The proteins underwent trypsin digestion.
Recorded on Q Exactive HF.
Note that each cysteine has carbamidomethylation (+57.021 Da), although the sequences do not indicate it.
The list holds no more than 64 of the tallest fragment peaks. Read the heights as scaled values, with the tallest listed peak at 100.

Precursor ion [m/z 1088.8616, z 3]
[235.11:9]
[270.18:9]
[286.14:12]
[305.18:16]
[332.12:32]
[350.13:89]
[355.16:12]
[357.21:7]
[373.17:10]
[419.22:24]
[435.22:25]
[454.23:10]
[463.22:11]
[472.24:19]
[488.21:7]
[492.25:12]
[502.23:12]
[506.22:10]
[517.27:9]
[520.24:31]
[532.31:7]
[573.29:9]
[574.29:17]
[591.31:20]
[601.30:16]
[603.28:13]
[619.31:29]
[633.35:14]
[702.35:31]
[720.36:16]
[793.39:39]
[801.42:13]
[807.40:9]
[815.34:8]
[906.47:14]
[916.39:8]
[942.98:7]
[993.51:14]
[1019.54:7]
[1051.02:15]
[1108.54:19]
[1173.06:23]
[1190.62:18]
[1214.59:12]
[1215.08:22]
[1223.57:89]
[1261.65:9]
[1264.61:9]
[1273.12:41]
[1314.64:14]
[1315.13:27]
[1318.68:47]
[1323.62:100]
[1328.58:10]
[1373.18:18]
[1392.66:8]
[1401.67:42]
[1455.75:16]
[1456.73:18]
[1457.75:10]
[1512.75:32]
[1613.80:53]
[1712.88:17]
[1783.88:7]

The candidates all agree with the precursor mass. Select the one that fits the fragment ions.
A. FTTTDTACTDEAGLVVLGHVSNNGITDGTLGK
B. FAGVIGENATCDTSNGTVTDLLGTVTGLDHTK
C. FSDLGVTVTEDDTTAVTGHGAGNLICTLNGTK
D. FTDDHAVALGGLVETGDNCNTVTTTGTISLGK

It's C: FSDLGVTVTEDDTTAVTGHGAGNLICTLNGTK. The b and y ion matches total 0 for A, 0 for B, 32 for C and 0 for D.

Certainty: confident, 99%
Matched peaks:
305.18	y3
419.22	y4
532.31	y5
633.35	y6
793.39	y7
906.47	y8
1019.54	y9
1190.62	y11
1261.65	y12
1318.68	y13
1455.75	y14
1512.75	y15
1613.80	y16
807.40	y16++
1712.88	y17
1783.88	y18
942.98	y19++
993.51	y20++
1051.02	y21++
1108.54	y22++
1173.06	y23++
1223.57	y24++
1273.12	y25++
1323.62	y26++
1373.18	y27++
1401.67	y28++
235.11	b2
350.13	b3
463.22	b4
520.24	b5
619.31	b6
720.36	b7
1214.59	y24-H2O++
1215.08	y24-NH3++
1264.61	y25-NH3++
1314.64	y26-H2O++
1315.13	y26-NH3++
1392.66	y28-H2O++
332.12	b3-H2O
502.23	b5-H2O
601.30	b6-H2O
702.35	b7-H2O
801.42	b8-H2O
435.22	a4
492.25	a5
591.31	a6
270.18	internal LGV
286.14	internal DLG
357.21	internal GVTV
373.17	internal SDLG